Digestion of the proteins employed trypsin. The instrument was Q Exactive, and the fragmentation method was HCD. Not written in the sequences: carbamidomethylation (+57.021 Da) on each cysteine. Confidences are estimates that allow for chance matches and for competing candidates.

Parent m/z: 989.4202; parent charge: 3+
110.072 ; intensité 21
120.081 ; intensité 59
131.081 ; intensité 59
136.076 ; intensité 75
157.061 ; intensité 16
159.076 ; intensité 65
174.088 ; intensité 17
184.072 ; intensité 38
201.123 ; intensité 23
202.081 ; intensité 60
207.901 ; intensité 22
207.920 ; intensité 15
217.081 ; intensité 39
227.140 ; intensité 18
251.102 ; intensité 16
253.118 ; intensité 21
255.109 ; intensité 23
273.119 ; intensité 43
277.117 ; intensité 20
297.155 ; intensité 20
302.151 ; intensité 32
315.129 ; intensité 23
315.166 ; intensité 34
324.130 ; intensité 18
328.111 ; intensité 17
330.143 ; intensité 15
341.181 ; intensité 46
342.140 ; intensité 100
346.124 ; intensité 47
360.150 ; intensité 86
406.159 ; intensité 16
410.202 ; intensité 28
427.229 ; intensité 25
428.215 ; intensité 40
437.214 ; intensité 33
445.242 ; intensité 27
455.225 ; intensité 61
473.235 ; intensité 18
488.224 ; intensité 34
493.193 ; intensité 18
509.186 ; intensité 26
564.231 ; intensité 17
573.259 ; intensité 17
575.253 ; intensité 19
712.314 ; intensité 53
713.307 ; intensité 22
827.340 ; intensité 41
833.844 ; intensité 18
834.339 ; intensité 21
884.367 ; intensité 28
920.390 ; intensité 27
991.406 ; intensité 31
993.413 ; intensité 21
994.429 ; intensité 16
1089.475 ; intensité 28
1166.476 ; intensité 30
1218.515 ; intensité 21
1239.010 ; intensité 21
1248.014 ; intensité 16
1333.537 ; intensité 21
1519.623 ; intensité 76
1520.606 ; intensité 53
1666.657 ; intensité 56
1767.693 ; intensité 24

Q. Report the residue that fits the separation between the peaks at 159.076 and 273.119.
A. Measured gap 114.043 versus residue mass 114.043: a match to asparagine (N).

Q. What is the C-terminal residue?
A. Phenylalanine, symbol F.

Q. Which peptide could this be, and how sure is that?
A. SANSLYSEEFATFGEDEVYDHSHAGGF
Estimated confidence: firm
Close rivals: none

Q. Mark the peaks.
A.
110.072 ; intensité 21 [H immonium]
120.081 ; intensité 59 [F immonium]
131.081 ; intensité 59 [a2]
136.076 ; intensité 75 [Y immonium]
157.061 ; intensité 16 [none]
159.076 ; intensité 65 [b2]
174.088 ; intensité 17 [int(NS-CO)]
184.072 ; intensité 38 [int(NS-H2O)]
201.123 ; intensité 23 [int(SL)]
202.081 ; intensité 60 [int(NS)]
207.901 ; intensité 22 [none]
207.920 ; intensité 15 [none]
217.081 ; intensité 39 [int(SE)]
227.140 ; intensité 18 [none]
251.102 ; intensité 16 [int(YS)]
253.118 ; intensité 21 [none]
255.109 ; intensité 23 [b3-H2O]
273.119 ; intensité 43 [b3]
277.117 ; intensité 20 [int(EF)]
297.155 ; intensité 20 [int(NSL-H2O)]
302.151 ; intensité 32 [none]
315.129 ; intensité 23 [none]
315.166 ; intensité 34 [int(NSL)]
324.130 ; intensité 18 [none]
328.111 ; intensité 17 [int(SEE-H2O)]
330.143 ; intensité 15 [none]
341.181 ; intensité 46 [none]
342.140 ; intensité 100 [b4-H2O]
346.124 ; intensité 47 [int(SEE)]
360.150 ; intensité 86 [b4]
406.159 ; intensité 16 [int(EEF)]
410.202 ; intensité 28 [none]
427.229 ; intensité 25 [none]
428.215 ; intensité 40 [none]
437.214 ; intensité 33 [none]
445.242 ; intensité 27 [a5]
455.225 ; intensité 61 [b5-H2O]
473.235 ; intensité 18 [b5]
488.224 ; intensité 34 [y5]
493.193 ; intensité 18 [int(SEEF)]
509.186 ; intensité 26 [int(YSEE)]
564.231 ; intensité 17 [none]
573.259 ; intensité 17 [none]
575.253 ; intensité 19 [y6]
712.314 ; intensité 53 [y7]
713.307 ; intensité 22 [none]
827.340 ; intensité 41 [y8]
833.844 ; intensité 18 [y15++]
834.339 ; intensité 21 [y15++ isotope]
884.367 ; intensité 28 [y16++]
920.390 ; intensité 27 [none]
991.406 ; intensité 31 [none]
993.413 ; intensité 21 [y18++]
994.429 ; intensité 16 [none]
1089.475 ; intensité 28 [y10]
1166.476 ; intensité 30 [none]
1218.515 ; intensité 21 [y11]
1239.010 ; intensité 21 [none]
1248.014 ; intensité 16 [none]
1333.537 ; intensité 21 [y12]
1519.623 ; intensité 76 [y14]
1520.606 ; intensité 53 [none]
1666.657 ; intensité 56 [y15]
1767.693 ; intensité 24 [none]

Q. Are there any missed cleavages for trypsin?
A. None were missed.

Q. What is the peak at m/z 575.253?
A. The peak at m/z 575.253 is the ion y6, which here means the last 6 residues (SHAGGF), charge 1+.